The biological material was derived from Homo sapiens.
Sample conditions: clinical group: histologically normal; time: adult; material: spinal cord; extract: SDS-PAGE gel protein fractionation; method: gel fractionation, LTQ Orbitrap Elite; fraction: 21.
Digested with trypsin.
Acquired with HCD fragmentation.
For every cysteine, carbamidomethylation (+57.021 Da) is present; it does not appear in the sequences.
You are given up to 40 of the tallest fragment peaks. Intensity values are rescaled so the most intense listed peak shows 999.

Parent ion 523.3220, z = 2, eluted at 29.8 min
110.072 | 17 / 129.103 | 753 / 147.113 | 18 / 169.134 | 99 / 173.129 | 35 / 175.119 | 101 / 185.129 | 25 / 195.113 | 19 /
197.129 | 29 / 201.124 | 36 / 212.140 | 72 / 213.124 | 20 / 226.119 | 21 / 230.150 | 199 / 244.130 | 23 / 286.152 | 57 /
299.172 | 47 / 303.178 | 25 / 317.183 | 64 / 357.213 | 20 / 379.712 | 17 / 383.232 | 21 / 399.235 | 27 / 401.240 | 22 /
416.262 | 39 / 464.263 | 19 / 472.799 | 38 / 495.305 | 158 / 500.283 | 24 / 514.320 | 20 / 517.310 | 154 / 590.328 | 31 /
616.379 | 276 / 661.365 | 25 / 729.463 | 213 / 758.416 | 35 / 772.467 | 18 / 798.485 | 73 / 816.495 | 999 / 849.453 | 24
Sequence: TKSIVTLQR
Confidence: 99%
Lower-ranked matches: none
PTMs: none
Share of listed intensity explained: 65%
Bond coverage: 8 of 8
Source protein: Myelin P2 protein (PMP2, P02689)
Position in protein: 81-89
Protein's organism: Homo sapiens
Order taken from the database: none
Identified fragments:
m/z 173.13: int. SI-CO
m/z 175.12: y1
m/z 201.12: int. SI
m/z 212.14: b2-H2O
m/z 213.12: b2-NH3
m/z 230.15: b2
m/z 286.15: y2-NH3
m/z 299.17: b3-H2O
m/z 303.18: y2
m/z 317.18: b3
m/z 399.24: y3-NH3
m/z 401.24: int. SIVT
m/z 416.26: y3
m/z 472.80: y8^2
m/z 500.28: y4-NH3
m/z 514.32: parent-H2O^2
m/z 517.31: y4
m/z 616.38: y5
m/z 729.46: y6
m/z 798.49: y7-H2O
m/z 816.50: y7